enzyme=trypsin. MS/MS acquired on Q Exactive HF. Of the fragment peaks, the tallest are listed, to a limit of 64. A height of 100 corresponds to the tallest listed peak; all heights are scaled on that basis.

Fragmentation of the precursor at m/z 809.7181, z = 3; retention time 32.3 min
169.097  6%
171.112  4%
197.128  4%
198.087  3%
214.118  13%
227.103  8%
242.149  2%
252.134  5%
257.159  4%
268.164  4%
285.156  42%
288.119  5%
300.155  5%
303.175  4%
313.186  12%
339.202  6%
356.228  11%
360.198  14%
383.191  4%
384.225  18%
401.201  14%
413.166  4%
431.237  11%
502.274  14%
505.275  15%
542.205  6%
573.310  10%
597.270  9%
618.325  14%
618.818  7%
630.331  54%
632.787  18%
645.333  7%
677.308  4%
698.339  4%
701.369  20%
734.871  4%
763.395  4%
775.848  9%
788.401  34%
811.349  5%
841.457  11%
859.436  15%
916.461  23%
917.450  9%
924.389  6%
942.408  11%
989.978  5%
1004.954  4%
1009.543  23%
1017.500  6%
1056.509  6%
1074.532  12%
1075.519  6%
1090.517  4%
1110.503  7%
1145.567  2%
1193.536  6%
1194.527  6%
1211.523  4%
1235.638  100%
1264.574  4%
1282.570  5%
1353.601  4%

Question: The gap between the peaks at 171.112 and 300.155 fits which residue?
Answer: The residue mass of glutamate (E) is 129.043, which matches the gap of 129.043.

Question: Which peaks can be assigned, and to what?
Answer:
- 303.175: y3
- 360.198: y4
- 431.237: y5
- 502.274: y6
- 573.310: y7
- 630.331: y8
- 701.369: y9
- 788.401: y10
- 859.436: y11
- 916.461: y12
- 1017.500: y13
- 1074.532: y14
- 1145.567: y15
- 171.112: b2
- 300.155: b3
- 401.201: b4
- 698.339: b7
- 942.408: b9
- 1110.503: b11
- 1211.523: b12
- 1282.570: b13
- 1353.601: b14
- 1056.509: y14-H2O
- 734.871: y19-NH3++
- 1004.954: y24-H2O++
- 383.191: b4-H2O
- 924.389: b9-H2O
- 1193.536: b12-H2O
- 1264.574: b13-H2O
- 169.097: int(PA)
- 214.118: int(AAA)
- 227.103: int(EP)
- 288.119: int(GET)
- 413.166: int(PAED)
- 542.205: int(PAEDE)

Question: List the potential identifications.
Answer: LGETPAEDEPATAAGTGASAGAAAGAGR
Estimated probability: 0.99
Other possibilities: none

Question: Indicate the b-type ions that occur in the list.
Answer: b2, b3, b4, b7, b9, b11, b12, b13 and b14.